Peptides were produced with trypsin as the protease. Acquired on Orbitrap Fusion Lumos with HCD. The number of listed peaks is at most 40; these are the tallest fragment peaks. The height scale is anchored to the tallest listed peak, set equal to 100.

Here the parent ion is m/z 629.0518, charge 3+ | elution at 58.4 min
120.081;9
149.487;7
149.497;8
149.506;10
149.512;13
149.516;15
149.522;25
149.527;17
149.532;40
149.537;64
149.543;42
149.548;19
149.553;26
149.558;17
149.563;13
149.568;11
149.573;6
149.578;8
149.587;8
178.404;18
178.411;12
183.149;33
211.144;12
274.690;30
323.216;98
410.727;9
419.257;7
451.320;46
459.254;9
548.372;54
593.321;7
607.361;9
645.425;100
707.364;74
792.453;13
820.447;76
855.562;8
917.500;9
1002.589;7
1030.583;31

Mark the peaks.
451.320,y1 +K(+304.21)
548.372,y2 +P
274.690,y2^2
645.425,y3 +P
323.216,y3^2
855.562,y5 +PL
419.257,b1 +(+304.21)-N
593.321,b3 +SS
707.364,b4 +N
820.447,b5 +L
917.500,b6 +P
1030.583,b7 +L
792.453,a5
1002.589,a7
183.149,internal LP-CO
211.144,internal LP

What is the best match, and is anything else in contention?
1) (+304.21)-NSSNLPLPLPPK(+304.21) (confident, 99%)

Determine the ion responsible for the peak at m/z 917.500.
m/z: 917.500 | Ion: b6 | Description: the first 6 residues (NSSNLP), charge 1+

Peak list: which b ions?
b1, b3, b4, b5, b6 and b7.

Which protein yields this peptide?
Phosphatidylinositol 4,5-bisphosphate 3-kinase catalytic subunit beta isoform (PIK3CB, P42338), residues 307 to 318.